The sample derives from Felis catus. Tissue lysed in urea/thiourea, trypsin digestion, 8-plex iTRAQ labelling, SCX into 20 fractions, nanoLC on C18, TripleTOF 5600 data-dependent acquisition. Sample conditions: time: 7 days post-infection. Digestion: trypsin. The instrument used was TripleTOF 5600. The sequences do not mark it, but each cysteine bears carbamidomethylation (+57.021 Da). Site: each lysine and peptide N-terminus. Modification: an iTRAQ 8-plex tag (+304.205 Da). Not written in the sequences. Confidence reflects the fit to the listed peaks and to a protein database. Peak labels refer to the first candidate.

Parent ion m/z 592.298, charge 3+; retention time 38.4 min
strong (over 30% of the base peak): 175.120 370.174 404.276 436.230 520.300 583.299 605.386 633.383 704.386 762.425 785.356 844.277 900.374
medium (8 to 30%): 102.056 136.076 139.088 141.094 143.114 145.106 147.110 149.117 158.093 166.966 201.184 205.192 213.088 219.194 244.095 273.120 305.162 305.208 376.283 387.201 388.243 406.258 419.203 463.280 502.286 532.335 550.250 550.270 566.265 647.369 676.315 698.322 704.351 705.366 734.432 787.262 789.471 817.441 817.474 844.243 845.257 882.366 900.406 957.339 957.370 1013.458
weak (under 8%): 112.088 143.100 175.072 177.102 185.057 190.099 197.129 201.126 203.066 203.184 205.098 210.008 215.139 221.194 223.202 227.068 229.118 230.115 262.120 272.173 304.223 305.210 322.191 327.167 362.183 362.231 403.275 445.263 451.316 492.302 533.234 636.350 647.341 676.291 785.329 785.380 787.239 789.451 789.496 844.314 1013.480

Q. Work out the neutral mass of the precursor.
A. Applying (m/z − 1.00728) × 3 yields 1773.872 Da.

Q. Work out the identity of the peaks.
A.
175.120  y1 +R
322.191  y2 +F
436.230  y4 +GG
583.299  y5 +F
698.322  y6 +D
785.356  y7 +S
900.374  y8 +D
1013.458  y9 +I
406.258  b1 +T
463.280  b2 +G
520.300  b3 +G
633.383  b4 +L
762.425  b5 +E
158.093  y1-NH3
305.162  y2-NH3
362.183  y3-NH3
419.203  y4-NH3
566.265  y5-NH3
882.366  y8-H2O
676.315  y13-H2O²⁺
445.263  b2-H2O
502.286  b3-H2O
492.302  a3
605.386  a4
734.432  a5
262.120  internal FGG
102.056  E immonium
112.088  R-NH3 immonium
305.210  cleaved tag

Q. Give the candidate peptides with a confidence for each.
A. TGGLEIDSDFGGFR
P(correct): 0.99